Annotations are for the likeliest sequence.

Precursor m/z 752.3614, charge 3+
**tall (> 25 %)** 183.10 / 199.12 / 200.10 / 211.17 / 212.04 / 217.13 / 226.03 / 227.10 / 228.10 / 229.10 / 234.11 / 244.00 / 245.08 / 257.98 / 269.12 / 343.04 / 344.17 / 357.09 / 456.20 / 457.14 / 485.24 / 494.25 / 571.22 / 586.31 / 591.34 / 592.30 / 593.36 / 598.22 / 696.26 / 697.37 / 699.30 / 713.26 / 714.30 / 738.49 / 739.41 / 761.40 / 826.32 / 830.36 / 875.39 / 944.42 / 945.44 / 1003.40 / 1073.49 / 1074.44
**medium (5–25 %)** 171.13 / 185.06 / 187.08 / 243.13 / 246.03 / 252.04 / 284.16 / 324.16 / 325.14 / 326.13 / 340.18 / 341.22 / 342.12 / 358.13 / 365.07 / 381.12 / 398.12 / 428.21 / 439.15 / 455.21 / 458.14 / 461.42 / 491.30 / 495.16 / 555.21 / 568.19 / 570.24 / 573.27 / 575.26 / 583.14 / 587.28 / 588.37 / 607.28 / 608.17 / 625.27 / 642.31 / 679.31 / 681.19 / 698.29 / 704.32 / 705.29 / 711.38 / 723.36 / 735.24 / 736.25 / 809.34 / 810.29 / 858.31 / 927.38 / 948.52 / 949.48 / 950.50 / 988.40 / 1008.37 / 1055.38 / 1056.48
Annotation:
m/z 212.04: b2-NH3+
m/z 229.10: b2+
m/z 269.12: y2+
m/z 326.13: b3-NH3+
m/z 343.04: b3+
m/z 381.12: y3-NH3+
m/z 398.12: y3+
m/z 428.21: a4+
m/z 439.15: b4-NH3+
m/z 456.20: b4+
m/z 485.24: y4+
m/z 571.22: b5+
m/z 586.31: y5+
m/z 587.28: y5+ iso1
m/z 625.27: b6-NH3+
m/z 642.31: b6+
m/z 696.26: b7-NH3+
m/z 697.37: b7-NH3+ iso1
m/z 699.30: y6+
m/z 713.26: b7+ or b13++
m/z 809.34: b8-NH3+
m/z 826.32: b8+ or b15-H2O++
m/z 830.36: y7+
m/z 944.42: y8+
m/z 945.44: y8+ iso1
m/z 1073.49: y9+
m/z 1074.44: y9+ iso1
Hits: {"NNNIDAAIENIENMLTSENK[Label:13C(6)15N(2)]": "near certain, 99%"}
Modified residues: a heavy SILAC label on K20 | Chemical formula: C85[13C]6H151N25[15N]2O37S | Cleavages seen: 13 of 19 | Measured neutral mass: 2254.062 Da

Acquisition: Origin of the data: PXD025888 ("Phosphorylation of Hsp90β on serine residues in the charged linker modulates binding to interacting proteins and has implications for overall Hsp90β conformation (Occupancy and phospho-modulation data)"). Species sampled: Homo sapiens. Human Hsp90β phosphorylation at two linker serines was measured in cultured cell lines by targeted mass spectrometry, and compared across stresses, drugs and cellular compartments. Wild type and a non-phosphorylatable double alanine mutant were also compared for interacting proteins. Instrument used: Orbitrap Fusion. Fragment masses are of low resolution, good to about 0.5 m/z.